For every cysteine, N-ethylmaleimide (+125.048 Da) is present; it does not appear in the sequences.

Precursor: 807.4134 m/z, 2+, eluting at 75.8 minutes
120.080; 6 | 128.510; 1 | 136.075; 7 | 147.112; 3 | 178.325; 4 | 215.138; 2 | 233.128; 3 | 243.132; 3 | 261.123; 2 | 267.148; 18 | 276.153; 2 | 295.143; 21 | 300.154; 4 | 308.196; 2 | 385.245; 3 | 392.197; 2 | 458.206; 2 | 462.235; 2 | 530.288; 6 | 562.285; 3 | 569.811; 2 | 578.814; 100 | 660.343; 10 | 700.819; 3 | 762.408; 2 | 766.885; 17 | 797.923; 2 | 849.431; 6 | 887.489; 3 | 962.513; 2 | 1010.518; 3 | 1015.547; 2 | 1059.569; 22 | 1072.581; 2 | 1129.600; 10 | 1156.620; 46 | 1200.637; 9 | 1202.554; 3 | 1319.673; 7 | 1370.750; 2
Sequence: FFYPPLSSLSQAEK
Confidence in the match: 0.99
Modifications: none
Theoretical neutral mass: 1612.8137 Da
Precursor error: -0.9 ppm
Matched intensity: 78%
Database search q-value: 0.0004
Residues whose order the peaks leave open: S8-L9, S10-A12
Identified fragments:
* 147.11 = y1
* 276.15 = y2
* 562.29 = y5
* 762.41 = y7
* 849.43 = y8
* 962.51 = y9
* 1059.57 = y10
* 530.29 = y10++
* 1156.62 = y11
* 578.81 = y11++
* 1319.67 = y12
* 660.34 = y12++
* 295.14 = b2
* 458.21 = b3
* 569.81 = y11-H2O++
* 267.15 = a2
* 233.13 = internal-YP-CO
* 261.12 = internal-YP
* 308.20 = internal-PPL
* 120.08 = immonium F
* 136.08 = immonium Y

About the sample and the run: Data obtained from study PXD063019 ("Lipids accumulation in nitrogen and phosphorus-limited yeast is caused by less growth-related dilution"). The study's record names Yarrowia lipolytica and Rhodotorula toruloides. Enzymatic digestion was performed using trypsin. The fragments were produced by HCD.